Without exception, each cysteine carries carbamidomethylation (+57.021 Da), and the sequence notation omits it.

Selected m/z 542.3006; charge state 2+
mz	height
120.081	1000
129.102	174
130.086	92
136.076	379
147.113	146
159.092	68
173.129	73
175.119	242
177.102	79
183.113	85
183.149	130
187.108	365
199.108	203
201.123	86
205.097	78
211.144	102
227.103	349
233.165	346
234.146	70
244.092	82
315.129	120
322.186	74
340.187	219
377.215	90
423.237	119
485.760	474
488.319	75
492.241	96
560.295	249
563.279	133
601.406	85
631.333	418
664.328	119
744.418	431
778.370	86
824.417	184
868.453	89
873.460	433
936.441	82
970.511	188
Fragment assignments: y(1) = 175.119, y(2) = 322.186, y(3) = 423.237, y(4) = 560.295, y(5) = 631.333, y(6) = 744.418, y(7) = 873.460, y(8) = 970.511, y(8)^2 = 485.760, b(2) = 211.144, b(3) = 340.187, a(2) = 183.149, int(PE-CO) = 199.108, int(PE) = 227.103, F immonium = 120.081
Best hit: LPELAHTFR
Conf.: near certain, 99%
Modified residues: none
Theoretical neutral mass: 1082.5873 Da
Mass error: -0.6 ppm
Backbone bonds with an ion: 8 of 8
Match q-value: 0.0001
From protein: Dolichyl-diphosphooligosaccharide--protein glycosyltransferase subunit 2 (A0A8R2AKK8)
Observed mass: 1082.587 Da
Order not shown by the fragments: none

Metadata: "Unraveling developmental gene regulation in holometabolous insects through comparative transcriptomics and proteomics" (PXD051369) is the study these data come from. This one is from Bombyx mori. Experimental condition: material: whole animal; time: egg, freshly laid (white); stage: egg. The proteins had been digested by trypsin. Acquisition: HCD on Orbitrap Exploris 480.